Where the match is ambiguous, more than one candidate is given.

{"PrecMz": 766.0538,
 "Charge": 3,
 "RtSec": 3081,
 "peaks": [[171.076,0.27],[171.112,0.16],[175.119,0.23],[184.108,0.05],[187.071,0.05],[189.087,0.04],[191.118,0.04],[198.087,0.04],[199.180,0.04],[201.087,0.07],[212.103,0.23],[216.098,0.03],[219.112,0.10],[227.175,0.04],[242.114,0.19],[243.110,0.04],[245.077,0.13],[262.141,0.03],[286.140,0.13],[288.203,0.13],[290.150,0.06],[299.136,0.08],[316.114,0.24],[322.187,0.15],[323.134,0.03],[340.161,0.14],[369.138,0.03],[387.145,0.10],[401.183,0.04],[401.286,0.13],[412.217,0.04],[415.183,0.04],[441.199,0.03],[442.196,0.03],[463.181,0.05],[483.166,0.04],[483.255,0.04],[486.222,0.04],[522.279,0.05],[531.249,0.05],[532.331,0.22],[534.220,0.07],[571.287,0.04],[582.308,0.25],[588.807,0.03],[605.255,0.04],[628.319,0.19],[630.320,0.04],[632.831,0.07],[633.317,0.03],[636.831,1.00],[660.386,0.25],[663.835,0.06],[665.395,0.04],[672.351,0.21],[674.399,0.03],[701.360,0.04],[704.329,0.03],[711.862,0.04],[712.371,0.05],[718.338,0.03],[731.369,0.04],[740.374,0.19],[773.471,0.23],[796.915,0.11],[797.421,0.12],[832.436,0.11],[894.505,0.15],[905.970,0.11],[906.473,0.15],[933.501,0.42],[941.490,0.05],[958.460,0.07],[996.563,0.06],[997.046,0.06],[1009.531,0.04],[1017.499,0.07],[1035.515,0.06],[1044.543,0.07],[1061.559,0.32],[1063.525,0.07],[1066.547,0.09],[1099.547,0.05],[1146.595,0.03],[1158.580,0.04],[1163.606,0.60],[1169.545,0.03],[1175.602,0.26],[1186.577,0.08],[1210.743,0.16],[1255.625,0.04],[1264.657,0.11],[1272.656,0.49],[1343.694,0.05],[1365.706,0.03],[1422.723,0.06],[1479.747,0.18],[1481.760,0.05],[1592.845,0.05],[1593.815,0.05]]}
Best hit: VADEAFALGGTTPGDSYLRIDK, very strong, 99%
Molecular formula: C101H158N26O35 | Mass error: +0.6 ppm | Intensity explained: 31% | Bonds covered: 15 of 21 | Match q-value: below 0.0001 | Protein: biotin carboxylase (accC, Q0RRE8) | Protein positions: 43-64 | Neutral mass: 2295.140 Da | Stretches of unproven order: V1-A2, S16-I20, D21-K22
Peak assignments:
171.112	b2
198.087	int. GGT-H2O
216.098	int. GGT
262.141	y2
286.140	b3
290.150	int. AFA
316.114	int. ADE
415.183	b4
463.181	int. DEAF
486.222	b5
582.308	y10^2
632.831	y11^2
704.329	b7
711.862	y13^2
731.369	y14-H2O^2
740.374	y14^2
796.915	y15^2
797.421	y15^2 M+1
832.436	y16^2
894.505	y7
905.970	y17^2
906.473	y17^2 M+1
941.490	y18^2
1009.531	y8
1063.525	y20^2
1066.547	y9
1163.606	y10
1264.657	y11
1365.706	y12
1422.723	y13
1479.747	y14
1592.845	y15

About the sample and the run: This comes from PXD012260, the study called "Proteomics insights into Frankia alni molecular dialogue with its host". The material is from Frankia alni ACN14a. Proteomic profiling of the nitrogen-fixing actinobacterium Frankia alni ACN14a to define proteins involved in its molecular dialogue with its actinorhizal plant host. Sample conditions: strain: ACN14a. The peptides come from proteins digested with trypsin. MS instrument: Q Exactive.